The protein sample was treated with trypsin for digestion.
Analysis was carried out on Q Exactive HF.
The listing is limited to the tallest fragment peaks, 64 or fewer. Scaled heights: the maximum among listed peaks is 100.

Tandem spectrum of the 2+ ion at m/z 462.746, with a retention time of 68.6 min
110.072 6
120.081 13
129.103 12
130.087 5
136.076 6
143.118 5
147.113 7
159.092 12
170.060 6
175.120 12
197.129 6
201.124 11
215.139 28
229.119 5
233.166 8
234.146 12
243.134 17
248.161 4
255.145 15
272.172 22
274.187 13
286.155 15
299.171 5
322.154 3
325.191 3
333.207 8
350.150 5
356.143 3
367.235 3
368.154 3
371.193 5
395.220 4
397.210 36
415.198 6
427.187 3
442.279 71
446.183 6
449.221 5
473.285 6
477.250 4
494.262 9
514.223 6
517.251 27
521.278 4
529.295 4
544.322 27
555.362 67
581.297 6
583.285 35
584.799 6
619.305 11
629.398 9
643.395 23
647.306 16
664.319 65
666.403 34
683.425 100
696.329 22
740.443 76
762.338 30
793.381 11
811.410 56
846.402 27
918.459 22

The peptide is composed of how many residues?
It contains 7 residues.

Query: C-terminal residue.
Lysine, K.

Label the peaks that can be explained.
147.113  y(1)
234.146  y(2)
397.210  y(3)
583.285  y(4)
811.410  y(6)
243.134  b(2)
129.103  y(1)-H2O
130.087  y(1)-NH3
793.381  y(6)-H2O
215.139  a(2)
415.198  int. EVW
449.221  int. VWY
136.076  Imm-Y
159.092  Imm-W

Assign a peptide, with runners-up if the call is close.
IEVWYSK
Assignment confidence: 99%
Could also be: none in contention

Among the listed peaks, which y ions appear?
y1, y2, y3, y4 and y6.

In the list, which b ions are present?
b2.